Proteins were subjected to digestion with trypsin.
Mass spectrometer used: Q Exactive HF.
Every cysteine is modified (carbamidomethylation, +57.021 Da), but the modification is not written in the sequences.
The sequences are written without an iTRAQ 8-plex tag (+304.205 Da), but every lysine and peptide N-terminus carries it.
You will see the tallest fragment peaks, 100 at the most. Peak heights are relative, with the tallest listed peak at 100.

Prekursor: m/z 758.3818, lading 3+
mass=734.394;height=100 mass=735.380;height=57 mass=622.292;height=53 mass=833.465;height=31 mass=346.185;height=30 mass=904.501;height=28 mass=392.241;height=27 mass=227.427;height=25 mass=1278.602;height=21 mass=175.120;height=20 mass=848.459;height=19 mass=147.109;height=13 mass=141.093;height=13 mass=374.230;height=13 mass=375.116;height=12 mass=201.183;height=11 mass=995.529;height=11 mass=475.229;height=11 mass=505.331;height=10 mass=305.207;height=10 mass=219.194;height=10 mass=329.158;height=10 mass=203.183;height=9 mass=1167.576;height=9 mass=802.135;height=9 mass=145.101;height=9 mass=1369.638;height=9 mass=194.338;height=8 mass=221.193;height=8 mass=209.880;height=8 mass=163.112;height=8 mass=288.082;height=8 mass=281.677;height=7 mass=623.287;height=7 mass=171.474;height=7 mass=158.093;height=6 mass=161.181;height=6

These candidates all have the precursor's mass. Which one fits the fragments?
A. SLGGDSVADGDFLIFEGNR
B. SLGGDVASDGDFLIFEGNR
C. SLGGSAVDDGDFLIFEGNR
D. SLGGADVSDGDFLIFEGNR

Result: B, SLGGDVASDGDFLIFEGNR. Ion matches (b and y): 12 for A, 15 for B, 11 for C and 13 for D.

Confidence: 0.99
Assigned peaks:
b5+	734.394
y6+	735.380
y5+	622.292
b6+	833.465
y3+	346.185
b7+	904.501
b1+	392.241
b11+	1278.602
y1+	175.120
y7+	848.459
internal-SDGD	375.116
y8+	995.529
y4+	475.229
b2+	505.331
y3-NH3+	329.158
y10+	1167.576
y12+	1369.638
internal-DGD	288.082
y1-NH3+	158.093